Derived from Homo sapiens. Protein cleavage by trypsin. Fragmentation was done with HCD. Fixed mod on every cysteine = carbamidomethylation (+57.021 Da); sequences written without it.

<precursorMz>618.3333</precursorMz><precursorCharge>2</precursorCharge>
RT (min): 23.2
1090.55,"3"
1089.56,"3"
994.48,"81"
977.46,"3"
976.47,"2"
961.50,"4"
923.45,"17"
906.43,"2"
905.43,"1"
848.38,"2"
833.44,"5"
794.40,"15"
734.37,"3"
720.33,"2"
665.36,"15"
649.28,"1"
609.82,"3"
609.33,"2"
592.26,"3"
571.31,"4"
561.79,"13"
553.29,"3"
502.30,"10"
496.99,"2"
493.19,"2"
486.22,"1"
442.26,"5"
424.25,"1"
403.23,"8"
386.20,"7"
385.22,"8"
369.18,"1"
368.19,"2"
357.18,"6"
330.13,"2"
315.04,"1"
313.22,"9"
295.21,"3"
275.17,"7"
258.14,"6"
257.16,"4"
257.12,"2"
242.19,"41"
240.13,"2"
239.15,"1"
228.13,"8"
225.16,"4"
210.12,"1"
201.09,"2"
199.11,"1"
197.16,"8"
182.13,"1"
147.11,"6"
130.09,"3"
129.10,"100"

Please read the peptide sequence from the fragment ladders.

A precursor at m/z 618.3333 with charge 2+ means a neutral mass of 1234.652 Da.

Beginning at water plus a proton (19.018), read the y ions from the C-terminus:
y1 147.11: +128.09 = K
y2 275.17: +128.06 = Q
y3 403.23: +128.06 = Q
y4 502.30: +99.07 = V
y5 665.36: +163.06 = Y
y6 794.40: +129.04 = E
y7 923.45: +129.05 = E
y8 994.48: +71.03 = A
Between the last y ion and the whole peptide (MH+): 241.18 = a gap consistent with K + L/I

b ladder from the N-terminus, baseline proton = 1.007:
b2 242.19: +241.18 = a gap consistent with K + L/I
b3 313.22: +71.03 = A
b4 442.26: +129.04 = E
b5 571.31: +129.05 = E
b6 734.37: +163.06 = Y
b7 833.44: +99.07 = V
b8 961.50: +128.06 = Q
b9 1089.56: +128.06 = Q
Last b ion to whole peptide (MH+, less water): 128.09 = K

Sequence with mass gaps: [241.18 Da]AEEYVQQK.

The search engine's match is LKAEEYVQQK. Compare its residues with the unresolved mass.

241.18 Da is LK, whose residues add up to 241.179.
Its calculated mass is 1234.656 Da, and the precursor gives 1234.652.

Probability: 99%
Assignments: y1-H2O 129.10, y1-NH3 130.09, y1 147.11, int(AE) 201.09, b2-NH3 225.16, int(VQ) 228.13, b2 242.19, int(QQ) 257.12, y2-H2O 257.16, y2-NH3 258.14, y2 275.17, b3-H2O 295.21, b3 313.22, int(AEE) 330.13, y3-H2O 385.22, y3-NH3 386.20, y3 403.23, b4-H2O 424.25, b4 442.26, int(AEEY) 493.19, y4 502.30, b5-H2O 553.29, y9 2+ 561.79, b5 571.31, p-H2O 2+ 609.33, p-NH3 2+ 609.82, y5 665.36, b6 734.37, y6 794.40, b7 833.44, y7-H2O 905.43, y7-NH3 906.43, y7 923.45, b8 961.50, y8-H2O 976.47, y8-NH3 977.46, y8 994.48, b9 1089.56